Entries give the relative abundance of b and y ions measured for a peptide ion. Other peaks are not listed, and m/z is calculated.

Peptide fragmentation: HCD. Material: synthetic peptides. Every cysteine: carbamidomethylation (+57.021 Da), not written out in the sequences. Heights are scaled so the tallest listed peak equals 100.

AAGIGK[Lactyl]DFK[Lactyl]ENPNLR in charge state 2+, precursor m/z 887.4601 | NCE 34
143.081 | 17 (b2)
175.119 | 31 (y1)
200.103 | 37 (b3)
288.203 | 6 (y2)
313.187 | 10 (b4)
402.246 | 7 (y3)
499.299 | 88 (y4)
570.325 | 4 (b6)
613.342 | 59 (y5)
742.384 | 52 (y6)
942.500 | 50 (y7)
1089.569 | 57 (y8)
1204.596 | 84 (y9)
1404.712 | 17 (y10)
1461.733 | 100 (y11)

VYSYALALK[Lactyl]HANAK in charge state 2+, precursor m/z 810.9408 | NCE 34
147.113 | 27 (y1)
218.150 | 10 (y2)
263.139 | 65 (b2)
332.193 | 23 (y3)
350.171 | 40 (b3)
403.230 | 22 (y4)
427.248 | 5 (y7^2)
519.309 | 7 (y9^2)
540.289 | 83 (y5)
541.300 | 14 (b9^2)
554.827 | 12 (y10^2)
584.271 | 7 (b5)
636.359 | 10 (y11^2)
679.875 | 16 (y12^2)
740.405 | 65 (y6)
761.407 | 13 (y13^2)
768.393 | 5 (b7)
853.489 | 62 (y7)
924.526 | 100 (y8)
1037.610 | 91 (y9)
1108.647 | 59 (y10)
1271.711 | 24 (y11)
1358.743 | 60 (y12)

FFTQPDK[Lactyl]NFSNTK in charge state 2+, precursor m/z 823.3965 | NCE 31
147.113 | 84 (y1)
248.160 | 7 (y2)
295.144 | 49 (b2)
362.203 | 8 (y3)
396.192 | 12 (b3)
449.235 | 10 (y4)
513.249 | 1 (y8^2)
524.250 | 11 (b4)
561.775 | 29 (y9^2)
596.304 | 11 (y5)
599.282 | 2 (b9^2)
621.303 | 1 (b5)
625.804 | 1 (y10^2)
710.347 | 17 (y6)
736.330 | 1 (b6)
910.463 | 16 (y7)
1025.490 | 8 (y8)
1122.543 | 100 (y9)
1250.601 | 2 (y10)
1351.649 | 9 (y11)

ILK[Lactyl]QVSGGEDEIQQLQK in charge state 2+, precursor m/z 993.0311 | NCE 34
147.113 | 17 (y1)
227.175 | 26 (b2)
275.171 | 24 (y2)
388.255 | 31 (y3)
427.292 | 100 (b3)
428.250 | 34 (b8^2)
516.314 | 32 (y4)
555.350 | 31 (b4)
644.373 | 42 (y5)
654.419 | 9 (b5)
757.457 | 14 (y6)
886.499 | 11 (y7)
1001.526 | 20 (y8)
1130.569 | 9 (y9)
1187.590 | 17 (y10)
1228.606 | 6 (b11)
1244.612 | 46 (y11)
1331.644 | 85 (y12)
1430.712 | 48 (y13)
1558.771 | 16 (y14)

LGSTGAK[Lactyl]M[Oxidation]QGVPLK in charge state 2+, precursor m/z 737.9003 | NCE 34
147.113 | 24 (y1)
171.113 | 12 (b2)
258.145 | 5 (b3)
260.197 | 10 (y2)
357.250 | 100 (y3)
359.193 | 2 (b4)
456.318 | 5 (y4)
513.340 | 10 (y5)
641.398 | 6 (y6)
788.433 | 6 (y7)
988.550 | 10 (y8)
1059.587 | 4 (y9)
1116.608 | 15 (y10)
1118.551 | 4 (b11)
1217.656 | 2 (y11)
1361.709 | 3 (y13)

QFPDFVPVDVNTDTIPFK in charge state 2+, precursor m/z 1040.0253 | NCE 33
147.113 | 14 (y1)
276.134 | 9 (b2)
294.181 | 7 (y2)
373.187 | 2 (b3)
391.234 | 54 (y3)
488.214 | 3 (b4)
504.318 | 7 (y4)
605.366 | 9 (y5)
635.282 | 4 (b5)
673.354 | 5 (y12^2)
720.393 | 4 (y6)
734.351 | 7 (b6)
821.440 | 8 (y7)
935.483 | 9 (y8)
1034.552 | 11 (y9)
1149.579 | 10 (y10)
1248.647 | 4 (y11)
1345.700 | 100 (y12)
1444.768 | 9 (y13)
1591.837 | 3 (y14)
1803.916 | 5 (y16)

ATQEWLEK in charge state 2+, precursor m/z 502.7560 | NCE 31
147.113 | 64 (y1)
173.092 | 100 (b2)
276.155 | 62 (y2)
288.163 | 5 (y4^2)
301.151 | 4 (b3)
389.239 | 49 (y3)
416.714 | 9 (y6^2)
430.193 | 10 (b4)
467.237 | 18 (y7^2)
575.319 | 59 (y4)
616.273 | 2 (b5)
704.361 | 94 (y5)
729.357 | 2 (b6)
832.420 | 95 (y6)
858.399 | 1 (b7)
933.468 | 13 (y7)

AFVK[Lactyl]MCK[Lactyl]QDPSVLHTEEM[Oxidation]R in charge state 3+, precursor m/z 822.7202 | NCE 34
175.119 | 26 (y1)
219.113 | 100 (b2)
318.181 | 23 (b3)
322.154 | 13 (y2)
409.677 | 7 (y6^2)
451.197 | 9 (y3)
466.219 | 6 (y7^2)
515.753 | 2 (y8^2)
518.297 | 20 (b4)
559.269 | 2 (y9^2)
580.240 | 11 (y4)
607.795 | 47 (y10^2)
649.338 | 9 (b5)
665.309 | 10 (y11^2)
681.287 | 30 (y5)
729.338 | 3 (y12^2)
809.368 | 13 (b6)
818.346 | 43 (y6)
829.396 | 10 (y13^2)
931.430 | 30 (y7)
1030.499 | 6 (y8)
1073.003 | 5 (b17^2)
1117.531 | 5 (y9)
1214.583 | 80 (y10)
1329.610 | 19 (y11)
1457.669 | 8 (y12)
1657.785 | 2 (y13)